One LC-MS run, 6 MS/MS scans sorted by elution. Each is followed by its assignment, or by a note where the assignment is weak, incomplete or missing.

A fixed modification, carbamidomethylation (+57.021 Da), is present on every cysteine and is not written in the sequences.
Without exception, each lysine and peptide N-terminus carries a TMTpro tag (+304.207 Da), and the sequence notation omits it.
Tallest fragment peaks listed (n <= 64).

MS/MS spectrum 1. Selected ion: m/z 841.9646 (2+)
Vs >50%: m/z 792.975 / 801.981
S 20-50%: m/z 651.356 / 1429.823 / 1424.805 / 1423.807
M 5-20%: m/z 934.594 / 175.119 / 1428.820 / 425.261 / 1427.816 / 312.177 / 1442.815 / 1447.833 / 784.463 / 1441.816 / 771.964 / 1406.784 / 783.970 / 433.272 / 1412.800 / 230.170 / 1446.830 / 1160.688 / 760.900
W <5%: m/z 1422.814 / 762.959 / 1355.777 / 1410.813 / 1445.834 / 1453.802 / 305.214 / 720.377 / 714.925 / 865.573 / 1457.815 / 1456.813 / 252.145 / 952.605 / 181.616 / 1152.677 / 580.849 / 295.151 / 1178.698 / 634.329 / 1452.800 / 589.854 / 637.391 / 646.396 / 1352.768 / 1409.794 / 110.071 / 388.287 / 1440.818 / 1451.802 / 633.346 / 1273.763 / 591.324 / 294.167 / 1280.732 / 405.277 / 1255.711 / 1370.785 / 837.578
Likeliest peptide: QKS(+79.97)PEIHR
Reliability: 99%
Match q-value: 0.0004
From protein: Bcl-2-associated transcription factor 1 (BCLAF1, Q9NYF8)
Assigned peaks:
110.071,imm(H)
175.119,y1
294.167,y2-H2O
295.151,y2-NH3
305.214,tag ion
312.177,y2
405.277,a1
425.261,y3
433.272,b1
580.849,b5-H3PO4^2
633.346,y5-H2O
634.329,y5-NH3
637.391,b6-H3PO4^2
651.356,y5
720.377,y6-H3PO4
792.975,p-H3PO4^2
837.578,a2
865.573,b2
934.594,b3-H3PO4
1152.677,y7-H3PO4
1160.688,b5-H3PO4
1273.763,b6-H3PO4

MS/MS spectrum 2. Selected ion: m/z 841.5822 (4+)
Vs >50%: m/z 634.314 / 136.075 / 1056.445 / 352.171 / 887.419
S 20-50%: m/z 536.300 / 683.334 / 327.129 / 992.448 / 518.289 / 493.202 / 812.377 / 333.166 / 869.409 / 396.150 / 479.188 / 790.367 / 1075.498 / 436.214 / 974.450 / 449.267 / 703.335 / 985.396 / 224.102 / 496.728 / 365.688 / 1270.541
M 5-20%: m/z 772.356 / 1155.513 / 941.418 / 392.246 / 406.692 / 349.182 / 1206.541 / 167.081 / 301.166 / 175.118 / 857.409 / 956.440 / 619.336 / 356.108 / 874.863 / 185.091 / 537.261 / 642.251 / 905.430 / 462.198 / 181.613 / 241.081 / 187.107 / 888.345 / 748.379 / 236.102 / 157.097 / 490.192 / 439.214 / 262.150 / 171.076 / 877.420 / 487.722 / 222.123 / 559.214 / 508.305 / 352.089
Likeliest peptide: SGSM(+15.99)EEDVDTS(+79.97)PGGDYYTSPSS(+79.97)PTSSSR
Reliability: 80%
Could also be: SGSM(+15.99)EEDVDTSPGGDY(+79.97)YTSPSS(+79.97)PTSSSR (5%); SGSM(+15.99)EEDVDT(+79.97)SPGGDYYTSPSS(+79.97)PTSSSR (5%); SGSM(+15.99)EEDVDTSPGGDYY(+79.97)TSPSS(+79.97)PTSSSR (5%)
From protein: Nuclear factor 1 C-type (NFIC, P08651)
Assigned peaks, assuming the first:
136.075,imm(Y)
157.097,internal SP-CO
167.081,internal SP-H2O
175.118,y1
185.091,internal SP
262.150,y2
327.129,internal PGGD
349.182,y3
352.089,internal PSS(+79.97)
352.171,y7-H3PO4^2
392.246,b1
436.214,y4
449.267,b2
490.192,internal PGGDY
493.202,y9^2
508.305,a3
518.289,b3-H2O
536.300,b3
537.261,y5
619.336,b4-CH4SO
634.314,y6
683.334,b4
703.335,y7-H3PO4
748.379,b5-CH4SO
790.367,y8-H3PO4
812.377,b5
877.420,b6-CH4SO
887.419,y9-H3PO4
888.345,y8
941.418,b6
974.450,y10-H3PO4
985.396,y9
992.448,b7-CH4SO
1056.445,b7
1075.498,y11-H3PO4
1155.513,b8
1206.541,b9-CH4SO
1270.541,b9

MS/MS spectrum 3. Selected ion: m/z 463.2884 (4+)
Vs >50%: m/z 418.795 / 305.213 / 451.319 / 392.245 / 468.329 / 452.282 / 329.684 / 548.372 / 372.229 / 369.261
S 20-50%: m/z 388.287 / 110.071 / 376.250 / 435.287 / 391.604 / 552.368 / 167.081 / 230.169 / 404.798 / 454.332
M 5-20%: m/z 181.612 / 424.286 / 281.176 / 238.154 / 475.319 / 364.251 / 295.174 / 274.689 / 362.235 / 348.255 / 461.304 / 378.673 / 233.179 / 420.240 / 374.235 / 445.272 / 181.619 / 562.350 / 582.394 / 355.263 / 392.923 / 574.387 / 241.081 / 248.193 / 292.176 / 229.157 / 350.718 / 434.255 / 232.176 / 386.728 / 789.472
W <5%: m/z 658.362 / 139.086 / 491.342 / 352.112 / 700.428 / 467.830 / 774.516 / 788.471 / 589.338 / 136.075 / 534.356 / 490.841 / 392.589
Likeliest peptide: KVVVS(+79.97)PTK
Reliability: 95%
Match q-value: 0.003
From protein: Nucleolin (NCL, P19338)
Assigned peaks:
305.213,tag ion
369.261,b1^2
418.795,b2^2
451.319,y1
468.329,b3^2
534.356,y2-H2O
552.368,y2

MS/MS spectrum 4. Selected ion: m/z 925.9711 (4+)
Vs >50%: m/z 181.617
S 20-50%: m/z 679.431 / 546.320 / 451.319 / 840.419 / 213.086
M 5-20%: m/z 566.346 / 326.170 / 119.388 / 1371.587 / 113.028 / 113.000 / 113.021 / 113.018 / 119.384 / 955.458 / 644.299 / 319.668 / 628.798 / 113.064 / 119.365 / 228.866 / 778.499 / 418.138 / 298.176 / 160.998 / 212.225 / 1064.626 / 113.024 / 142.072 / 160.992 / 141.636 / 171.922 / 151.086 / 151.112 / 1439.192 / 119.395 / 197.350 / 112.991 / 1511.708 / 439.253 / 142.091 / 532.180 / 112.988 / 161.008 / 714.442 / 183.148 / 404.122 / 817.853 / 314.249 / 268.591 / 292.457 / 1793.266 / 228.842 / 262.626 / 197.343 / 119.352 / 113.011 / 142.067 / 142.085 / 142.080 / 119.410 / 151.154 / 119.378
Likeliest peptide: SAT(+79.97)PVNCEQPDILVSSTPINEGQTVLDK
Reliability: 80%
Could also be: S(+79.97)ATPVNCEQPDILVSSTPINEGQTVLDK (10%)
From protein: TATA element modulatory factor (TMF1, P82094)
Assigned peaks, assuming the first:
326.170,internal PDI
404.122,internal NCE
418.138,internal CEQ
439.253,internal PDIL
451.319,y1
532.180,internal NCEQ
546.320,b3-H3PO4
566.346,y2
644.299,b3
679.431,y3
778.499,y4
840.419,b5
1064.626,y7
1371.587,b9

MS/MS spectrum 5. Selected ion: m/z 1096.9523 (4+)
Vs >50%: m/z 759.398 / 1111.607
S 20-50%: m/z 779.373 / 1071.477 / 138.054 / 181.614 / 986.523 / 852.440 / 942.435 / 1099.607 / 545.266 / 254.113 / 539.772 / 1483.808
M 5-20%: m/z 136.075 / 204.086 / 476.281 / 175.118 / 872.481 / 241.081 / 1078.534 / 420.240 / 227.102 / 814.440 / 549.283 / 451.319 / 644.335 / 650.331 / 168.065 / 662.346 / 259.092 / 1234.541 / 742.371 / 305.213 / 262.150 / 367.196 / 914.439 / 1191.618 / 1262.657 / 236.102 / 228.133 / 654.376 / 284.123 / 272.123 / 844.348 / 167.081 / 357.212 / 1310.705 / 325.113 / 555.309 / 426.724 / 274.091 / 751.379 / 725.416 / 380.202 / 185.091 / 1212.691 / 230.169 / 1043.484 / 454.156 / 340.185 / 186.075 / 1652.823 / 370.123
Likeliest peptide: DETEYEYS(+79.97)GS(+79.97)EEEEEENDSGEPSSILNLPGESTLR
Reliability: 35%
Could also be: DETEYEYS(+79.97)GSEEEEEENDS(+79.97)GEPSSILNLPGESTLR (25%); DETEYEYSGS(+79.97)EEEEEENDS(+79.97)GEPSSILNLPGESTLR (20%); anything else (20%)
From protein: TRAF2 and NCK-interacting protein kinase (TNIK, Q9UKE5)
Assigned peaks, assuming the first:
136.075,imm(Y)
167.081,internal PS-H2O
175.118,y1
185.091,internal PS
227.102,internal EP
228.133,internal LN
241.081,internal EE-H2O
254.113,internal PSS-H2O
259.092,internal EE
272.123,internal PSS
284.123,internal GEP
305.213,tag ion
380.202,y7^2
420.240,b1
476.281,y4
549.283,b2
644.335,y6-H2O
650.331,b3
662.346,y6
742.371,y7-NH3
751.379,a4
759.398,y7
779.373,b4
872.481,y8
914.439,a5
942.435,b5
986.523,y9
1043.484,a6
1071.477,b6
1099.607,y10
1212.691,y11
1234.541,b7
1483.808,y14

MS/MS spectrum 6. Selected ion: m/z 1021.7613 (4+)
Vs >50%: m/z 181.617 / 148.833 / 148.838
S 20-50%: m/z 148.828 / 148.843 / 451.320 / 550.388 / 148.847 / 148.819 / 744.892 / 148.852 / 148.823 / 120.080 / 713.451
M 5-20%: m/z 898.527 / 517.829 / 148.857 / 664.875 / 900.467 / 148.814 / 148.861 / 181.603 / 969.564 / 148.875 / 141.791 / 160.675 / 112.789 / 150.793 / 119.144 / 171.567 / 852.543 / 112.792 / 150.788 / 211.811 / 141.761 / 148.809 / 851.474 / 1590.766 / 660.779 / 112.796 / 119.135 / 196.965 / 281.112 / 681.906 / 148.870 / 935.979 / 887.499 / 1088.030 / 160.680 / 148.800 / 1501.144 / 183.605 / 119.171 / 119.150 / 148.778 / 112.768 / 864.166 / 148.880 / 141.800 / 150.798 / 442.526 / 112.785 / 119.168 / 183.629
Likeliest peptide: KDS(+79.97)LPVCPVDASGCFTTEVTDFAGQYVK
Reliability: 90%
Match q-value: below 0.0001
From protein: Isoleucine--tRNA ligase, cytoplasmic (IARS1, P41252)
Assigned peaks:
120.080,imm(F)
451.320,y1
517.829,b4-H3PO4^2
550.388,y2
664.875,b6^2
713.451,y3
744.892,b7^2
851.474,b10-H3PO4^2
852.543,b2
898.527,y5
900.467,b10^2
935.979,b11^2
969.564,y6
1088.030,b14^2

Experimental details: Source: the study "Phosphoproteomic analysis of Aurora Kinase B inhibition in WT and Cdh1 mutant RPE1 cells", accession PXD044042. Taxon: Homo sapiens. The sample: strain: RPE1; material: cells; tmt mix: wild type and Cdh1 mutant, barasertib and untreated. Digestion of the proteins employed trypsin. Recorded with HCD fragmentation (instrument: Orbitrap Eclipse).